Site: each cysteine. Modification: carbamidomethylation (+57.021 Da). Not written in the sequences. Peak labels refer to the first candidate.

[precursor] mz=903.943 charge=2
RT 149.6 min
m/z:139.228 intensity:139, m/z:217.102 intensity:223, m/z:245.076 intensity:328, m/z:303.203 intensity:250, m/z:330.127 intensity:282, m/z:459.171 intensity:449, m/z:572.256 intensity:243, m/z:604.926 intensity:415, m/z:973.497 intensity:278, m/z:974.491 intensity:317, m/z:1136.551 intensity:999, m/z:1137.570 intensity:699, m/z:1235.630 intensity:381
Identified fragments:
303.203 y3 +GVK
973.497 y10
1136.551 y11 +Y
1235.630 y12 +V
330.127 b3 +DVD
459.171 b4 +E
572.256 b5 +I
245.076 int(DE)
Match: DVDEIVYNDAGEAIGVK (high, 90%)
Modified residues: none; Chemical formula: C78H123N19O30; Theoretical neutral mass: 1805.8683 Da; Share of listed intensity explained: 64%; Bond coverage: 6 of 16; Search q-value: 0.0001; Protein match: Rab GDP dissociation inhibitor (THAPSDRAFT_26136, B8BVN8); Measured neutral mass: 1805.871 Da; Order not fixed by the main ion series: D1-D3, N8-I14, G15-K17

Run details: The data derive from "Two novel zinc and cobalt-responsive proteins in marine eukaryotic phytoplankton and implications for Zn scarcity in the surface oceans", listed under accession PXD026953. Conditions of this sample: organism: Thalassiosira pseudonana; strain: CCMP1335; material: whole cells; treatment: zinc added (no cobalt); time: log phase; medium: EDTA-buffered trace metal seawater medium. The proteins had been digested by trypsin. The instrument in this experiment was Q Exactive.